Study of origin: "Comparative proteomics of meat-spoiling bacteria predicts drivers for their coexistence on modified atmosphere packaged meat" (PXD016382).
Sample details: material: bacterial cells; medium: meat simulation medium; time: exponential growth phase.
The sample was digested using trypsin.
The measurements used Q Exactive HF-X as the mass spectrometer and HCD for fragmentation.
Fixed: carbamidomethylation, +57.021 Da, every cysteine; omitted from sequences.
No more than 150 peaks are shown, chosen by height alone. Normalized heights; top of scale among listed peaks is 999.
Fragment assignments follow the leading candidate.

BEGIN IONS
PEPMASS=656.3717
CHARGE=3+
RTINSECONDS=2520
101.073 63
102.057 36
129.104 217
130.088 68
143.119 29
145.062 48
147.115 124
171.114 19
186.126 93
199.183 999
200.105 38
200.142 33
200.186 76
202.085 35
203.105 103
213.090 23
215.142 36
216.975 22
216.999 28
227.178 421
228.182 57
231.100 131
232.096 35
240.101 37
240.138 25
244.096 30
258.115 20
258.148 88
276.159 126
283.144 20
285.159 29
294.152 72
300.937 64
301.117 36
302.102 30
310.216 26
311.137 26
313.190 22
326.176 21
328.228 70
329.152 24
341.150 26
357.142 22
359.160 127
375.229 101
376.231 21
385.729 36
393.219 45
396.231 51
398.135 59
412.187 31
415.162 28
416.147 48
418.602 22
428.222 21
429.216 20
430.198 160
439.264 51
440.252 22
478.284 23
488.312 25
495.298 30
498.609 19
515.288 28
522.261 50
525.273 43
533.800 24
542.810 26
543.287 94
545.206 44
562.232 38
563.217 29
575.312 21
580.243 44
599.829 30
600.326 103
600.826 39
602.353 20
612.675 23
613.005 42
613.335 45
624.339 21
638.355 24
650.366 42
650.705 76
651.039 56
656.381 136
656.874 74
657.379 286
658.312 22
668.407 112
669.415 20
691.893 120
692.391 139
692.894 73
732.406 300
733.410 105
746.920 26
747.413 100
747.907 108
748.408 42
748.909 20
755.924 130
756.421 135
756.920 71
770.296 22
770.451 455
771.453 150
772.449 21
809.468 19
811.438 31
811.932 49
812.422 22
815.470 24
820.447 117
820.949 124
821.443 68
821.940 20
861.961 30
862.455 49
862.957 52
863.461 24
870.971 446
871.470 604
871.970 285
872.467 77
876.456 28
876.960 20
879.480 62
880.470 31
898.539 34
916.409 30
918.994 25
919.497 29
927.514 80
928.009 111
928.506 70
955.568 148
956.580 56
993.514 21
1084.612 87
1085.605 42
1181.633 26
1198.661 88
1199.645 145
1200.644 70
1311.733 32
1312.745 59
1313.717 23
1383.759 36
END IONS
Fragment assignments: imm. Q (101.073); imm. E (102.057); y1-H2O (129.104); y1-NH3 (130.088); y1 (147.115); internal GK (186.126); a2 (199.183); internal QA (200.105); a2 M+1 (200.186); internal TE-CO (203.105); internal TE-H2O (213.090); internal LT (215.142); b2 (227.178); b2 M+1 (228.182); internal TE (231.100); internal NE (244.096); y2-H2O (258.148); y2 (276.159); internal PAN (283.144); internal NEG (301.117); b3-H2O (310.216); internal EQA-H2O (311.137); internal QAL (313.190); b3 (328.228); internal EQA (329.152); internal TEQ-H2O (341.150); internal TEQ (359.160); y3 (375.229); y3 M+1 (376.231); y7++ (385.729); internal PANI (396.231); internal ALNE (428.222); internal NEGK (429.216); internal TEQA (430.198); b4-H2O (439.264); y9++ (478.284); y4 (488.312); internal PANIV (495.298); y10-H2O++ (533.800); y10++ (542.810); y11++ (599.829); y5 (602.353); internal PANIVE (624.339); b6-H2O (638.355); p-H2O+++ (650.366); p-H2O+++ M+1 (650.705); p-H2O+++ M+2 (651.039); y13++ (691.893); y13++ M+1 (692.391); y13++ M+2 (692.894); y14-H2O++ (746.920); y14-NH3++ (747.413); y14++ (755.924); y14++ M+1 (756.421); y14++ M+2 (756.920); y7 (770.451); y7 M+1 (771.453); y15-H2O++ (811.438); y15-NH3++ (811.932); y15++ (820.447); y15++ M+1 (820.949); y16-H2O++ (861.961); y16-NH3++ (862.455); y16-NH3++ M+1 (862.957); y16-NH3++ M+2 (863.461); y16++ (870.971); y16++ M+1 (871.470); y16++ M+2 (871.970); y16++ M+3 (872.467); y8 (898.539); y17-NH3++ (918.994); y17-NH3++ M+1 (919.497); y17++ (927.514); y17++ M+1 (928.009); y17++ M+2 (928.506); y9 (955.568); y10 (1084.612); y11-NH3 (1181.633); y11 (1198.661); y12 (1311.733)
Leading candidate: ILTEQALNEGKPANIVEK, high, 99%
Precursor mass error: +10.0 ppm | Bonds covered: 16 of 17 | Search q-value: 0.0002